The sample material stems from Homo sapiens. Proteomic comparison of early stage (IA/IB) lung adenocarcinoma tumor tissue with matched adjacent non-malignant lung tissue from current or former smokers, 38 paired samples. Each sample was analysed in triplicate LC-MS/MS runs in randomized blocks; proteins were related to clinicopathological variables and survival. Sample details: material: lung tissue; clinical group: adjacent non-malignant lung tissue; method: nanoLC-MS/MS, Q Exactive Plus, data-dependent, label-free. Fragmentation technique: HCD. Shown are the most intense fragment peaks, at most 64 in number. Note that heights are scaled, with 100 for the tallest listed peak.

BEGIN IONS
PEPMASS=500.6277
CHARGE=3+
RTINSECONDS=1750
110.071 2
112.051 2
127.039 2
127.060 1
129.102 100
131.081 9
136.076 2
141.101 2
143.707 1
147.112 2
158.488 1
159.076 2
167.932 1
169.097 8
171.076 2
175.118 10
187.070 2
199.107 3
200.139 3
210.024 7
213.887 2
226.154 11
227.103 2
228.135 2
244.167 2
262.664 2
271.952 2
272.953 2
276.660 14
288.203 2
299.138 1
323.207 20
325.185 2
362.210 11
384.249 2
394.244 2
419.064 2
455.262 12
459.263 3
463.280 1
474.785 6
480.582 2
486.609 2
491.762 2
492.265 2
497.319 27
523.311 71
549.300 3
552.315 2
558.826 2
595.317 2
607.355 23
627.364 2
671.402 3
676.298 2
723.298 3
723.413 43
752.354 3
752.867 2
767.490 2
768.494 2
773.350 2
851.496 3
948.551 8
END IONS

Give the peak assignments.
129.102: y(1)-H2O, 131.081: a(2), 141.101: internal PA-CO, 147.112: y(1), 159.076: b(2), 169.097: internal PA, 199.107: internal PE-CO, 200.139: internal AK, 226.154: y(2)-H2O, 227.103: internal PE, 228.135: b(5) 2+, 244.167: y(2), 276.660: b(6) 2+, 323.207: internal PPK, 325.185: b(7) 2+, 362.210: y(6) 2+, 394.244: internal KPAP, 455.262: b(5), 474.785: y(8) 2+, 497.319: y(4), 523.311: y(9) 2+, 549.300: internal PPKPE, 552.315: b(6), 558.826: y(10) 2+, 607.355: y(11) 2+, 671.402: y(12) 2+, 723.413: y(6), 851.496: y(7), 948.551: y(8)

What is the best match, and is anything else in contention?
1. SAKPAPPKPEPRPK 99%

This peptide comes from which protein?
High mobility group nucleosome-binding domain-containing protein 4 (HMGN4, O00479), residues 29 to 42.

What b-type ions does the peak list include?
b2, b5, b6 and b7.

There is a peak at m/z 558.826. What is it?
The ion y(10) 2+ accounts for m/z 558.826: the last 10 residues (APPKPEPRPK), charge 2+.

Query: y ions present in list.
y1, y2, y4, y6, y7, y8, y9, y10, y11 and y12.